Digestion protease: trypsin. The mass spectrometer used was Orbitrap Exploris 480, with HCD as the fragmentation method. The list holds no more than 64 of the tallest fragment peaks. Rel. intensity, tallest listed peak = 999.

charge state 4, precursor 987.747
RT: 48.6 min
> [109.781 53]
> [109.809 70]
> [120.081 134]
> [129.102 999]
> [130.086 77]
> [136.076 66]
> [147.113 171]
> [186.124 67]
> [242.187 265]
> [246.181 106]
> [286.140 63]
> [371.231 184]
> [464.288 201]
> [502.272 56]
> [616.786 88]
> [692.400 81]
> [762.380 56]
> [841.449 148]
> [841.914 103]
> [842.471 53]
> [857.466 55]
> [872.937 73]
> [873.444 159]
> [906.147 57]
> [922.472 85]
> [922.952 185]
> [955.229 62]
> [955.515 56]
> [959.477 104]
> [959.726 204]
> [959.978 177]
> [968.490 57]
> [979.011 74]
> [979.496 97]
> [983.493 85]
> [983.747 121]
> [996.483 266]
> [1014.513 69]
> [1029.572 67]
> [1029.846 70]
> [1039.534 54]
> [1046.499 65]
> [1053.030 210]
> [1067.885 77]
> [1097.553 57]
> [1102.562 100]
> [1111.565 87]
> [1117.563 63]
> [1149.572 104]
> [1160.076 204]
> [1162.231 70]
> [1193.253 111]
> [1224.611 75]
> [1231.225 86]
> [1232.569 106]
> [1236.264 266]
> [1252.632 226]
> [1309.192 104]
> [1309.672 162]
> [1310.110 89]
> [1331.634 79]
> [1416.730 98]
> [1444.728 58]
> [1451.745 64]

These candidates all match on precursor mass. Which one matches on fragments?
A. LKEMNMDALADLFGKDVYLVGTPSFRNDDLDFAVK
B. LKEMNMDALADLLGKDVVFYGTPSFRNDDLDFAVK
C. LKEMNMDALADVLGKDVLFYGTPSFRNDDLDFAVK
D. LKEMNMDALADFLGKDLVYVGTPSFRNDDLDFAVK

The answer is LKEMNMDALADVLGKDVLFYGTPSFRNDDLDFAVK, option C.

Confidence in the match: 0.99
Interpreted peaks: immonium F at 120.081, y1-H2O at 129.102, y1-NH3 at 130.086, immonium Y at 136.076, y1 at 147.113, int GK at 186.124, b2 at 242.187, y2 at 246.181, int ADV at 286.140, b3 at 371.231, y4 at 464.288, b4 at 502.272, b11++ at 616.786, y6 at 692.400, y13++ at 762.380, b16++ at 872.937, y24+++ at 906.147, b17++ at 922.472, y16++ at 922.952, y34++++ at 959.477, y34++++ M+1 at 959.726, y34++++ M+2 at 959.978, b18++ at 979.011, precursor-NH3++++ at 983.493, precursor-NH3++++ M+1 at 983.747, y17++ at 996.483, b9 at 1046.499, y18++ at 1053.030, y29+++ at 1067.885, y19++ at 1102.562, y30+++ at 1111.565, y31+++ at 1149.572, y20++ at 1160.076, b31+++ at 1162.231, y32+++ at 1193.253, b11 at 1232.569, y33+++ at 1236.264, y22++ at 1252.632, y23++ at 1309.192, b12 at 1331.634, a13 at 1416.730, b13 at 1444.728, y26++ at 1451.745